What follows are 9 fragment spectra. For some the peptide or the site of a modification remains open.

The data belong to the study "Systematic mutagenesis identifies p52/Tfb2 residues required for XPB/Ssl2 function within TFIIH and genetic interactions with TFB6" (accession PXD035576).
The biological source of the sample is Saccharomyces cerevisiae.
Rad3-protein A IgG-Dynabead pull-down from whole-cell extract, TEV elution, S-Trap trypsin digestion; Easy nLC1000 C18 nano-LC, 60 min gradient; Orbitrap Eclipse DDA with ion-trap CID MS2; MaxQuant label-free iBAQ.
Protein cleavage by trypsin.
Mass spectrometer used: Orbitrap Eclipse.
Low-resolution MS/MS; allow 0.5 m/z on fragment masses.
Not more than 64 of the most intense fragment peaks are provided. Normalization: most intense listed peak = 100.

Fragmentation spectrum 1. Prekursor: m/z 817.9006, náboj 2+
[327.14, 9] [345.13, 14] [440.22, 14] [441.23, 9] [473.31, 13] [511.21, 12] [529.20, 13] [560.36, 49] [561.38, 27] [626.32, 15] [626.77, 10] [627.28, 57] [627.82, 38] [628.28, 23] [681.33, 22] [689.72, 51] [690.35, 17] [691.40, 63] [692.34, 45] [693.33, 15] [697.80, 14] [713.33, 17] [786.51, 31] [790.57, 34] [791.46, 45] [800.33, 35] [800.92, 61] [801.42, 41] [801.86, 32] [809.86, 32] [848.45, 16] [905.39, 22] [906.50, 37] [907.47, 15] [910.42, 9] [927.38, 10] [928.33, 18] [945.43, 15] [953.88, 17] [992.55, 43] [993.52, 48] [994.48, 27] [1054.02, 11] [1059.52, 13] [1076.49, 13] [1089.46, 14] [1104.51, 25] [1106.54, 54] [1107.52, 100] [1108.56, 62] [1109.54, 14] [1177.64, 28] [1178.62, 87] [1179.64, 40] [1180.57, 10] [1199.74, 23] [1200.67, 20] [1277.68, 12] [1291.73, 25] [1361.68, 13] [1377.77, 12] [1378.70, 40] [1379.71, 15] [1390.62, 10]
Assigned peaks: 473.31 (b8^2), 511.21 (b5), 626.32 (b6), 690.35 (y7), 927.38 (b8-H2O), 928.33 (b8-NH3), 945.43 (b8), 1059.52 (b9)
Assignment: QTAIPDYRNMIGQGA, low, 45%; or QTAIDPYRNMIGQGA, very low, 10%
The peaks leave doubt about the order of one residue pair.

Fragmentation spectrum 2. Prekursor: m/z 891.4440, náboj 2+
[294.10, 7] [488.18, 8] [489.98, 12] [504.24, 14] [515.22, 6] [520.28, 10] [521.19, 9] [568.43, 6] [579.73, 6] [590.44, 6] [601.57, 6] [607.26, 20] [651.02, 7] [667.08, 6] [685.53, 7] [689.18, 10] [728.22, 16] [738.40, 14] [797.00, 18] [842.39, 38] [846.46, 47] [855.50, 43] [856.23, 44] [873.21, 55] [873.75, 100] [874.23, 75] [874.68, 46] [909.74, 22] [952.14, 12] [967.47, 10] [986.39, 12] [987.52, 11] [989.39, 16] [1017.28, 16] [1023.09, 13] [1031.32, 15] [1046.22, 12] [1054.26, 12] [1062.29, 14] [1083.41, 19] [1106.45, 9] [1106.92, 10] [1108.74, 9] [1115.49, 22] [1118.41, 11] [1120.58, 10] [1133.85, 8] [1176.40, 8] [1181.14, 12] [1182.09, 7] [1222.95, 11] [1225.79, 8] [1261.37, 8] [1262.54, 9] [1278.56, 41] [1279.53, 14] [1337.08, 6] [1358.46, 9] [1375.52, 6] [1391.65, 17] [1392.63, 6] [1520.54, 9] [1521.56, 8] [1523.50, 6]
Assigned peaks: 294.10 (y2), 504.24 (b4), 520.28 (y4), 607.26 (y5), 667.08 (b5), 738.40 (y6), 986.39 (y8), 1115.49 (y9), 1262.54 (b10), 1278.56 (y10), 1279.53 (y10 13C), 1358.46 (b11-NH3), 1375.52 (b11), 1391.65 (y11), 1392.63 (y11 13C)
Assignment: NFELYETFMSLLFK, fairly high, 90%

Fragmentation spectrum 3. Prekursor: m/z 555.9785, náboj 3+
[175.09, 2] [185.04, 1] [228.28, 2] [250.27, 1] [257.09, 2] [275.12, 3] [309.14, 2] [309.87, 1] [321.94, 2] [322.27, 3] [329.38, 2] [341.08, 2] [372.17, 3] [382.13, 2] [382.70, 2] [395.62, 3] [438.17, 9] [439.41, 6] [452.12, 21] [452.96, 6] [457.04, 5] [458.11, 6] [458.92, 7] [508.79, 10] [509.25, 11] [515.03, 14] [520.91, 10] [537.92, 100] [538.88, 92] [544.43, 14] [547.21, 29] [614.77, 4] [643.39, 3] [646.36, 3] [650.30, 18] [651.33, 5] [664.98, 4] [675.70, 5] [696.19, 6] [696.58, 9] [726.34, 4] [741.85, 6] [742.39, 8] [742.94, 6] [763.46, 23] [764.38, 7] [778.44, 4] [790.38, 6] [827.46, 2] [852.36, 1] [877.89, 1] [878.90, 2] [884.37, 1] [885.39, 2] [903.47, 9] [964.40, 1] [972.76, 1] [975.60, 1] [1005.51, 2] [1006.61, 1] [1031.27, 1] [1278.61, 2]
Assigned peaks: 275.12 (y2), 382.13 (y6^2), 395.62 (b7^2), 452.12 (b8^2), 509.25 (b9^2), 643.39 (b6), 650.30 (y5), 651.33 (y5 13C), 696.58 (b12^2), 763.46 (y6), 764.38 (y6 13C), 790.38 (b7), 903.47 (b8), 1005.51 (y8-H2O), 1006.61 (y8-H2O 13C), 1278.61 (b11)
Assignment: STQVVQFILDFLQK, fairly high, 90%

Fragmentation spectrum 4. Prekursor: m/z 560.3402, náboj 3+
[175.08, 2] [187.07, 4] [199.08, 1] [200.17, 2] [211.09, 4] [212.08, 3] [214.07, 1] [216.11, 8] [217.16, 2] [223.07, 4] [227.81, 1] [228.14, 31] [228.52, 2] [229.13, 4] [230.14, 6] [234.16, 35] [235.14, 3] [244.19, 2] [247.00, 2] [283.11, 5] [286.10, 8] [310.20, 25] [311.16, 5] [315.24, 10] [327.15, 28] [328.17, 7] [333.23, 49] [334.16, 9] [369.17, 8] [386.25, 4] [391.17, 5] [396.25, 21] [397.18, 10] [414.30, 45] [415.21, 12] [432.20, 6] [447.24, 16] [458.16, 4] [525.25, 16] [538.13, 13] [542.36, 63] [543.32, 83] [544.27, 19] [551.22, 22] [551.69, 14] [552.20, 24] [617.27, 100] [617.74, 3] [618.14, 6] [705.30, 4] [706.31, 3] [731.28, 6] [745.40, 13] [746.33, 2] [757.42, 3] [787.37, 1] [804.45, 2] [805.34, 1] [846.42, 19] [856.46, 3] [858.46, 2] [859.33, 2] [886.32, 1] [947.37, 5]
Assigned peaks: 175.08 (y1), 327.15 (b4), 333.23 (b8^2), 369.17 (y3-H2O), 447.24 (b10^2), 525.25 (b11^2 or y4-H2O), 543.32 (y4), 544.27 (y4 13C)
Assignment: IVGGPAIGDIRSRIVR, fairly high, 90%

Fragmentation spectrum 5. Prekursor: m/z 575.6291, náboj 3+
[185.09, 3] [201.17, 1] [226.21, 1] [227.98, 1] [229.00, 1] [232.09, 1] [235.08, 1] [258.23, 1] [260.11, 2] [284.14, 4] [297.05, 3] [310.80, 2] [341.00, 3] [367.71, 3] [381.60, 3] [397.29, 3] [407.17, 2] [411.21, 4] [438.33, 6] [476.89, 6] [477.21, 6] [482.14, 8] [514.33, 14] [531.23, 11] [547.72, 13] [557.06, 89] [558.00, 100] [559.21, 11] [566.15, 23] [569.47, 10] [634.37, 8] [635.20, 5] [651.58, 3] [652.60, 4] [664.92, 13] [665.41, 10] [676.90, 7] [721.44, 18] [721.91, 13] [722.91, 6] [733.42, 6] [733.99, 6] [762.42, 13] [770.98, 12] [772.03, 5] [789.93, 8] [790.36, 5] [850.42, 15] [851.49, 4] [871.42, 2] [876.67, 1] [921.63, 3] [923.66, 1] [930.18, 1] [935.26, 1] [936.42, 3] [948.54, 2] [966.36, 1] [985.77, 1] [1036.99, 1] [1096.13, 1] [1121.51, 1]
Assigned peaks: 260.11 (y2), 438.33 (y7^2), 676.90 (b11^2), 721.44 (b6), 762.42 (y6), 789.93 (b13^2), 850.42 (b7), 851.49 (b7 13C)
Assignment: LEEDFSEIQNFIIK, fairly high, 90%

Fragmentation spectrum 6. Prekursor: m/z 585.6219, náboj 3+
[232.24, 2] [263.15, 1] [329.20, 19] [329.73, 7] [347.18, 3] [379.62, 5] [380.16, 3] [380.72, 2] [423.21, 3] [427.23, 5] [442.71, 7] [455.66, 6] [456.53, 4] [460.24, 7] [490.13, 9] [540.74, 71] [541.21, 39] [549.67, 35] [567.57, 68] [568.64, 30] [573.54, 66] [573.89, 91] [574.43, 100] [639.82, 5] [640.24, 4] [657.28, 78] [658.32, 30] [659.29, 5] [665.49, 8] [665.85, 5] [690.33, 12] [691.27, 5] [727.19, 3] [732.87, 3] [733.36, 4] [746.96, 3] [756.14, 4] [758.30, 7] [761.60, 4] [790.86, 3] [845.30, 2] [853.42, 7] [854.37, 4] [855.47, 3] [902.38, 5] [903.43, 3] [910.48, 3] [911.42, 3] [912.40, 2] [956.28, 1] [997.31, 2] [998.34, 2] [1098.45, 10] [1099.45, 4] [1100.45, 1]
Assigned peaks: 329.20 (y5^2), 379.62 (y6^2), 423.21 (y7^2), 427.23 (b7^2), 455.66 (b8^2), 490.13 (b9-H2O^2), 540.74 (b10-H2O^2), 549.67 (b10^2), 640.24 (y5-NH3), 657.28 (y5), 658.32 (y5 13C), 690.33 (b6), 691.27 (b6 13C), 758.30 (y6), 790.86 (b14^2), 845.30 (y7), 853.42 (b7), 854.37 (b7 13C), 902.38 (y8), 903.43 (y8 13C), 910.48 (b8), 1098.45 (b10), 1099.45 (b10 13C)
Assignment: M[Oxidation]GKPFIYGSTPQQER, fairly high, 90%

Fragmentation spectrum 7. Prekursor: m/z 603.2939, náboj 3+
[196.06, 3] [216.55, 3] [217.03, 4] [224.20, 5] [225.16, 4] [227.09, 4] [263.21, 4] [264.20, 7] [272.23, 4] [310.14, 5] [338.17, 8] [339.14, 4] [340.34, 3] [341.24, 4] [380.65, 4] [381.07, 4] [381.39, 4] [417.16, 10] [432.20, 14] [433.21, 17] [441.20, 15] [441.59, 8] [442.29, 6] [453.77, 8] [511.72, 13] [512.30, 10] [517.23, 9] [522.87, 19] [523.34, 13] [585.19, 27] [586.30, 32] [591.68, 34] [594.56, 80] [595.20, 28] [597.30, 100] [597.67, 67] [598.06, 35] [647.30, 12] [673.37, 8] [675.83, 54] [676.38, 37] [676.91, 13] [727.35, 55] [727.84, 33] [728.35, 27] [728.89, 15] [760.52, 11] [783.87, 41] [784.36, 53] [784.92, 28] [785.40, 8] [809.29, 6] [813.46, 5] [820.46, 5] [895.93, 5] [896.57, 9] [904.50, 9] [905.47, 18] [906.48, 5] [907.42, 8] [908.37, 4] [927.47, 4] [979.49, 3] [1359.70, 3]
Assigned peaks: 216.55 (y3^2), 224.20 (b2-H2O), 338.17 (b3-NH3), 432.20 (y3), 441.20 (b4-NH3), 511.72 (y9^2), 522.87 (y15^3), 586.30 (b6), 597.30 (prec-H2O^3), 647.30 (y12^2), 673.37 (b7), 675.83 (y13^2), 727.35 (y14^2), 784.36 (y15^2), 927.47 (b10-NH3)
Assignment: QLLCGASIGTMDADKER, fairly high, 90%

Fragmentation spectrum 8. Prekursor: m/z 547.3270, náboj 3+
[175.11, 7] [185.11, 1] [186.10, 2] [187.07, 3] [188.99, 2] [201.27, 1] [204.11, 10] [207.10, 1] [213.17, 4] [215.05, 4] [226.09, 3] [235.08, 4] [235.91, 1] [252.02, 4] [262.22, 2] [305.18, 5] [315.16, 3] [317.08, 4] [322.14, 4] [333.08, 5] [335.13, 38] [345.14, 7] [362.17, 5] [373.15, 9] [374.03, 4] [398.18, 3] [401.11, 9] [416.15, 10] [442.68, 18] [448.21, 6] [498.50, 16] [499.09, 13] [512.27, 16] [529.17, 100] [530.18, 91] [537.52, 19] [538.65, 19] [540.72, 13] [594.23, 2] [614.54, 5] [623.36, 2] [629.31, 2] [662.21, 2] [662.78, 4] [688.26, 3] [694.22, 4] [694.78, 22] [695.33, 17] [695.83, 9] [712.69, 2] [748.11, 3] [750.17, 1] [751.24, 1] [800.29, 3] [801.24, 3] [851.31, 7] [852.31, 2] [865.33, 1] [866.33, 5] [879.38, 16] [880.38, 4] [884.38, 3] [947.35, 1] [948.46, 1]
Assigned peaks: 175.11 (y1), 213.17 (b2-NH3), 335.13 (y6^2), 401.11 (y7^2), 499.09 (y4), 695.33 (b6-NH3)
Assignment: TKQLQLQMVAKPVR, fairly high, 90%

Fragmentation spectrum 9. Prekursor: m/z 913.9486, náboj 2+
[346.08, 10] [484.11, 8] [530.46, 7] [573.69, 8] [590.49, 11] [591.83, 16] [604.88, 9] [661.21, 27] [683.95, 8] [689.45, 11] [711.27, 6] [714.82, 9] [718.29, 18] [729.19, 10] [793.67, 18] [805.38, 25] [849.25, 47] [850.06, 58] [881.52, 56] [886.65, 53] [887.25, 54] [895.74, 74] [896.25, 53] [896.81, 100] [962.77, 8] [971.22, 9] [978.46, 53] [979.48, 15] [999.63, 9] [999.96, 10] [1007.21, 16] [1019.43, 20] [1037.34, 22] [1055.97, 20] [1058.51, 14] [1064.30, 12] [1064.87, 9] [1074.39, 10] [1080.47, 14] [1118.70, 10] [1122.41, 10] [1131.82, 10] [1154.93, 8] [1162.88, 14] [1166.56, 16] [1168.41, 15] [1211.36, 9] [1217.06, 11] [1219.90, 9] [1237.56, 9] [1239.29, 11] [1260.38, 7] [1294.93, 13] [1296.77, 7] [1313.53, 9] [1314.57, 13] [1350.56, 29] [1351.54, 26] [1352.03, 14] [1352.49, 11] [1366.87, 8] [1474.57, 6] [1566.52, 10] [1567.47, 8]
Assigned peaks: 661.21 (b6), 689.45 (y6), 849.25 (y8), 978.46 (b9), 979.48 (b9 13C), 1019.43 (y10), 1166.56 (y11), 1237.56 (b12), 1313.53 (y12), 1350.56 (b13), 1351.54 (b13 13C), 1566.52 (b15), 1567.47 (b15 13C)
Assignment: VLTEAFM[+15.9949]GLGCVISEEL, fairly high, 90%